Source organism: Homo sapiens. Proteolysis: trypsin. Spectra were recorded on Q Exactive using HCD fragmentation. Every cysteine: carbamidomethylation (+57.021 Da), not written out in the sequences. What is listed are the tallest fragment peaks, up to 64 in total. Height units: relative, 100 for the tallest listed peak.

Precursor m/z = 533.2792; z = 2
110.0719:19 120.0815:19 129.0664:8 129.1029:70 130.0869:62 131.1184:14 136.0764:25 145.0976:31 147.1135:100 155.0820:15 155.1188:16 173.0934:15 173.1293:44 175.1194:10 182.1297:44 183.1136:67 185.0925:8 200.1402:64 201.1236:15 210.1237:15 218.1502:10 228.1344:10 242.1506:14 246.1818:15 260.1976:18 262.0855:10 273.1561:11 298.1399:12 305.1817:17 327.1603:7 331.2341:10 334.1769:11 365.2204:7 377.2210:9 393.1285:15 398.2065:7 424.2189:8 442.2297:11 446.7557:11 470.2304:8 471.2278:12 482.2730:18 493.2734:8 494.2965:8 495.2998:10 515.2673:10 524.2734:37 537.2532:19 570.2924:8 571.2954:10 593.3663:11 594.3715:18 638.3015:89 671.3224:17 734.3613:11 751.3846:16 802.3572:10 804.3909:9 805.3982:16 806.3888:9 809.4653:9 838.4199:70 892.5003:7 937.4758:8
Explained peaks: 129.1029 y1-H2O; 130.0869 y1-NH3; 147.1135 y1; 173.1293 int(SI-CO); 183.1136 int(SI-H2O); 200.1402 a2; 201.1236 int(SI); 210.1237 b2-H2O; 228.1344 b2; 246.1818 y2; 262.0855 int(TC); 298.1399 b3-NH3; 377.2210 y3; 393.1285 int(TCM); 524.2734 p-H2O^2+; 537.2532 y4; 638.3015 y5; 671.3224 b6-H2O; 734.3613 y6-NH3; 751.3846 y6; 802.3572 b7-H2O; 838.4199 y7
Matches:
- QVSITCMVK 99%
Theoretical neutral mass: 1064.5358 Da; Precursor mass error: +7.5 ppm; Share of listed intensity explained: 59%; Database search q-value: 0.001; Neutral mass: 1064.544 Da; Residues the ladder does not order: Q1-V2